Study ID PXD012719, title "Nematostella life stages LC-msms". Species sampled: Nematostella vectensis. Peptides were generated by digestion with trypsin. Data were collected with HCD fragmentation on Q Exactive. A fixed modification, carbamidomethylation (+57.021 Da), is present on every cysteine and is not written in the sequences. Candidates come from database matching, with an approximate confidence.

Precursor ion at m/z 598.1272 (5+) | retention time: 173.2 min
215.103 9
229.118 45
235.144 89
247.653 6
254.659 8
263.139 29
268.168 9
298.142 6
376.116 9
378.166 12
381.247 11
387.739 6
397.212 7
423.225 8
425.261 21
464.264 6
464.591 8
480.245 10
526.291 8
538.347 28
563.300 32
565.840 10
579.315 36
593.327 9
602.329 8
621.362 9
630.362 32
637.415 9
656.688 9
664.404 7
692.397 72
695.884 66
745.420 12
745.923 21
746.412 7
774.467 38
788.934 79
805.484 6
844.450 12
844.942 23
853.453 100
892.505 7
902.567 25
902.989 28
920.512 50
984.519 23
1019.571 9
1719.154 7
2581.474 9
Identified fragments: 853.453 [y14^2], 235.144 [internal VY-28], 788.934 [y13^2], 692.397 [b7], 695.884 [y11^2], 920.512 [b9], 229.118 [internal LD], 774.467 [y6], 579.315 [b6], 630.362 [y10^2], 263.139 [internal VY], 902.989 [y15^2], 538.347 [y4], 902.567 [y7], 984.519 [y16^2], 844.942 [y14-17^2], 425.261 [y3], 844.450 [y14-18^2], 378.166 [internal DVY], 745.420 [y12^2], 381.247 [internal PIGI], 480.245 [internal PDPIG], 565.840 [y9^2], 593.327 [internal PDPIGI], 376.116 [internal MED], 621.362 [y10-18^2], 637.415 [y5], 215.103 [internal DV], 656.688 [y16^3], 268.168 [internal PIG], 1019.571 [b10], 602.329 [y15^3], 526.291 [y13^3], 423.225 [internal PDPI], 664.404 [a7], 892.505 [y23^3], 387.739 [y6^2], 805.484 [b8], 464.264 [y11^3]
Potential peptides:
- VPDPIGILDVYVESVMEDIKHVIHIR | 98%
Modifications: none | Chemical formula: C136H220N34O39S | Mass error: -0.0 ppm | Share of listed intensity explained: 90% | Bonds covered: 18 of 25 | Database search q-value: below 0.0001 | From protein: C2H2-type domain-containing protein (NEMVEDRAFT_v1g243796, A7S9P2) | Taxon: Nematostella vectensis | Measured neutral mass: 2985.600 Da | Stretches of unproven order: V1-D3, P4-G6, D18-I19, H24-R26